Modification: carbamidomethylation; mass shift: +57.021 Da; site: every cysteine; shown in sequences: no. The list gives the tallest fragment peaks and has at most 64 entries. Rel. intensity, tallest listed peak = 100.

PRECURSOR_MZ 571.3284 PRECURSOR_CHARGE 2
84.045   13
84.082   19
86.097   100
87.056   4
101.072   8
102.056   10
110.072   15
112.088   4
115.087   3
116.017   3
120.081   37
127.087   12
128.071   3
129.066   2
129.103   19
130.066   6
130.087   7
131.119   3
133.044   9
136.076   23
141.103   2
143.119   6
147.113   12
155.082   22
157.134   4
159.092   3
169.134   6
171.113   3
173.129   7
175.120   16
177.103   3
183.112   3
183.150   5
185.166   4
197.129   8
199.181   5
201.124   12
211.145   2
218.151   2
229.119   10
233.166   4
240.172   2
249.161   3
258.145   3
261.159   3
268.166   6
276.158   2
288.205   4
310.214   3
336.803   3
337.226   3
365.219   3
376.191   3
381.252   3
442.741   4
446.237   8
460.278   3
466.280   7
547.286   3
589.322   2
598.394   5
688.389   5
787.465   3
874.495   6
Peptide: GPLSVVEAIEK
Assignment confidence: very strong, 99%
PTMs: none | Chemical formula: C51H88N12O17 | Calculated mass: 1140.6390 Da | Precursor mass error: +2.8 ppm | Share of listed intensity explained: 47% | Protein match: Microtubule-actin cross-linking factor 1, isoforms 1/2/3/4/5 (MACF1, Q9UPN3) | Position in protein: 1635-1645 | Taxon: Homo sapiens | Observed mass: 1140.642 Da | Order not shown by the fragments: G1-P2, A8-I9
Marked peaks: 84.045 (immonium E-H2O), 84.082 (immonium K-NH3), 86.097 (immonium L/I), 102.056 (immonium E), 127.087 (a2), 129.103 (y1-H2O), 130.087 (y1-NH3), 147.113 (y1), 155.082 (b2), 240.172 (a3), 258.145 (y2-H2O), 268.166 (b3), 276.158 (y2), 460.278 (y4), 589.322 (y5), 688.389 (y6), 787.465 (y7), 874.495 (y8)

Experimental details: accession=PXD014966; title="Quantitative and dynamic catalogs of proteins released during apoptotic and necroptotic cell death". The sample was obtained from Homo sapiens. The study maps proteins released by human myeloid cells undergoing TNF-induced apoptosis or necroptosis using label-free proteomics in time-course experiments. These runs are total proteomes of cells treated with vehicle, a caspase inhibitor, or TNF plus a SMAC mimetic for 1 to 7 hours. Experimental condition: time: 1 h; method: label-free. The peptides come from proteins digested with trypsin. Fragmented using HCD.